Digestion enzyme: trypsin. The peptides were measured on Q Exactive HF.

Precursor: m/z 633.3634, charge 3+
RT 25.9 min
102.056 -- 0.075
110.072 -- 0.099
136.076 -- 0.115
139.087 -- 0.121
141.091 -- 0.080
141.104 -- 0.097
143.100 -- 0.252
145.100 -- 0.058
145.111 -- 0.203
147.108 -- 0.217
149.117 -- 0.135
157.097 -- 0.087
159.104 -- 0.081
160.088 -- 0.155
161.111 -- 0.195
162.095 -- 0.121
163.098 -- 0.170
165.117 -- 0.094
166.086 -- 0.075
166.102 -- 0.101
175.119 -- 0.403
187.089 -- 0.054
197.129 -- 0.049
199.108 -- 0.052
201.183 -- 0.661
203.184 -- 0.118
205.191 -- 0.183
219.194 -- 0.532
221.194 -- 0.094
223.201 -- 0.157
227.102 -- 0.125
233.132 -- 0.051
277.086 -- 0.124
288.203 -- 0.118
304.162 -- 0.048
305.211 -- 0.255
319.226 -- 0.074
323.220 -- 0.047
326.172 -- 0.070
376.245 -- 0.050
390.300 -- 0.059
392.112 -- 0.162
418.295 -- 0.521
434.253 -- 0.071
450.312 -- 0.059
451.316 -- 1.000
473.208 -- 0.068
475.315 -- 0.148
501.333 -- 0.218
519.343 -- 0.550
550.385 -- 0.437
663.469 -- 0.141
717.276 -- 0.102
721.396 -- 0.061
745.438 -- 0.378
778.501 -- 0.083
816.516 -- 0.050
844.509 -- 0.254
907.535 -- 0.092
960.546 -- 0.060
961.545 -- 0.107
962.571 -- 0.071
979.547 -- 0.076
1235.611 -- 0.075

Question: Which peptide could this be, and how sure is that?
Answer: (itraq8)-LTPEVM(ox)EDLVK(itraq8) (very strong, 99%)

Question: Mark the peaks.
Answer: 102.056 -> immonium E | 305.211 -> tag ion | 326.172 -> int. PEV | 390.300 -> a1 | 392.112 -> int. M(ox)ED | 418.295 -> b1 | 451.316 -> y1 | 473.208 -> int. PEVM(ox) | 501.333 -> b2-H2O | 519.343 -> b2 | 550.385 -> y2 | 663.469 -> y3 | 717.276 -> int. PEVM(ox)ED | 745.438 -> b4 | 778.501 -> y4 | 816.516 -> a5 | 844.509 -> b5 | 907.535 -> y5 | 1235.611 -> b8

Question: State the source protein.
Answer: Visinin-like protein 1 (A0A3Q1GUI0), residues 21 to 31; it is shared, with other genes numbering 3.

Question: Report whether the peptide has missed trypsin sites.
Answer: No, none.

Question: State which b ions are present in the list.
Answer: b1, b2, b4, b5 and b8.